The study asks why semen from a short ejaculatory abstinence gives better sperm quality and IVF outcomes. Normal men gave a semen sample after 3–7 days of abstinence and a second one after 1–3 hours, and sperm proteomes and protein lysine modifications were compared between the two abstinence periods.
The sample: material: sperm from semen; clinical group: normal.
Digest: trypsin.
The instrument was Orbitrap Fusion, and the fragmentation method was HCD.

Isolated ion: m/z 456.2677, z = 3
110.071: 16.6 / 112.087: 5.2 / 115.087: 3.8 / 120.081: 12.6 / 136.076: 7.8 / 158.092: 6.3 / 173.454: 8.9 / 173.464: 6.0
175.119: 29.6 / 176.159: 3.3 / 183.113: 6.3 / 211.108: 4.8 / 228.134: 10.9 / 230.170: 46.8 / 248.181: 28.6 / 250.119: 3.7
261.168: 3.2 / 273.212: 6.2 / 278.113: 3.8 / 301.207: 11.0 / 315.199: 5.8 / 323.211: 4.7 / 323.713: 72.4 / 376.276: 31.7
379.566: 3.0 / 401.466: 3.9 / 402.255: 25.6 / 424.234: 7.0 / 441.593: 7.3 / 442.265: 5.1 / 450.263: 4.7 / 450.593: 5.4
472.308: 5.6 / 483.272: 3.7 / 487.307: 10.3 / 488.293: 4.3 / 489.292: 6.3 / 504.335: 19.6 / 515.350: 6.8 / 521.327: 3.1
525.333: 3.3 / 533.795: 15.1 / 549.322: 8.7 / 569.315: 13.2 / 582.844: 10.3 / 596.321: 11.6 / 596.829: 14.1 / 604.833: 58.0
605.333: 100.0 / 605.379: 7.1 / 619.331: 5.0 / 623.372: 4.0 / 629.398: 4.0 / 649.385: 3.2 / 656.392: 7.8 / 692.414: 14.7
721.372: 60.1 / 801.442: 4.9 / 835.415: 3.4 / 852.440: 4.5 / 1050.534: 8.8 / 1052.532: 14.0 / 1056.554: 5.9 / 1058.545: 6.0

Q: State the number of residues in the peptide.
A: Length: 8 residues.

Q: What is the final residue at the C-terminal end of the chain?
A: Arginine (R).

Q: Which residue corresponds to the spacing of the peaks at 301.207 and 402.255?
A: Gap of 101.048 observed, consistent with residue mass 101.048 for threonine (T).

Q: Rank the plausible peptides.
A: (+229.16)-ATFGDNK(+229.16)R
Match probability: 0.99

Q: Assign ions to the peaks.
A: 112.087 R-17 immonium, 120.081 F immonium, 158.092 y1-17, 175.119 y1, 230.170 intact tag, 273.212 a1, 301.207 b1, 315.199 y3-17^2+, 323.713 y3^2+, 402.255 b2, 450.263 p-18^3+, 450.593 p-17^3+, 483.272 y6^2+, 515.350 y2-17, 521.327 a3, 533.795 y7^2+, 549.322 b3, 629.398 y3-17, 721.372 b5, 801.442 y5-17, 835.415 b6

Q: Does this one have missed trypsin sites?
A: 1, namely after K7.

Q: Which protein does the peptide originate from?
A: Prolyl endopeptidase-like (PREPL, Q4J6C6), residues 233 to 240.

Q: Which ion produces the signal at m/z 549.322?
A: What appears at m/z 549.322 is b3, namely the first 3 residues (ATF), charge 1+.